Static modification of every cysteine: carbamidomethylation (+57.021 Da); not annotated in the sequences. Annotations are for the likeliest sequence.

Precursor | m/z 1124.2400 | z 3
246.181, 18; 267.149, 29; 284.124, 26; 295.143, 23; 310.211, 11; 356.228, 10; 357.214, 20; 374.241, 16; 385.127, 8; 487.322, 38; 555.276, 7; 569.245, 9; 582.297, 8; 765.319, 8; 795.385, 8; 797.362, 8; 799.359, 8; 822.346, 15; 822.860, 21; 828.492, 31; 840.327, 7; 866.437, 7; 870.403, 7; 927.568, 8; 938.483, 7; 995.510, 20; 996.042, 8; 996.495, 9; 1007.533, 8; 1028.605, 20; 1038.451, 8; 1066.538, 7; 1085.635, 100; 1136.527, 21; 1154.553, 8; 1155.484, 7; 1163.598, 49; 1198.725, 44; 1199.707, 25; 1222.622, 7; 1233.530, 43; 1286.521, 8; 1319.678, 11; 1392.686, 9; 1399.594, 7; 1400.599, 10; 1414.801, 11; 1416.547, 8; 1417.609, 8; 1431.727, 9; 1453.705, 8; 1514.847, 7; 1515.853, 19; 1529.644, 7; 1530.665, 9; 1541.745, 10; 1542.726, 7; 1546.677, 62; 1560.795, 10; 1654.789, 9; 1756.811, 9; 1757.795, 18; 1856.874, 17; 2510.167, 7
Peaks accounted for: 246.181: y2+ +VK, 374.241: y3+ +Q, 487.322: y4+ +I, 828.492: y7+ +NNI, 927.568: y8+ +V, 1028.605: y9+ +T, 1085.635: y10+ +G, 1198.725: y11+ +L, 1414.801: y13+ +SQ[Deamidated], 1515.853: y14+ +T, 1431.727: y26++, 295.143: b2+ +FF, 1233.530: b10+, 1417.609: b12+ +PS, 1546.677: b13+ +E, 822.346: b14++ +P, 1756.811: b15+ +I, 356.228: y3-H2O+, 357.214: y3-NH3+, 1399.594: b12-H2O+, 1400.599: b12-NH3+, 1529.644: b13-NH3+, 765.319: b13-NH3++, 870.403: b15-NH3++, 267.149: a2+, 310.211: int(PIV)
Match: FFVDGQWTHDPSEPIVTSQ[Deamidated]LGTVNNIIQVK [leaning]; else FFVDGQWTHDPSEPIVTSQLGTVNNIIQVK isolated at M+1 [doubtful]
Either deamidation, or the instrument picked a heavier isotope.
Protein: 5'-AMP-activated protein kinase subunit beta-1 (PRKAB1, Q9Y478); Location: 127-156; Neutral mass: 3369.698 Da

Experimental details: The analysed material came from Homo sapiens. Sample details: material: colon mucosa biopsy (sigmoid); clinical group: ulcerative colitis (non-inflamed tissue); method: nanoLC C18, Q Exactive Plus, positive DDA, label-free. The peptides result from digestion with trypsin. The fragmentation method was HCD.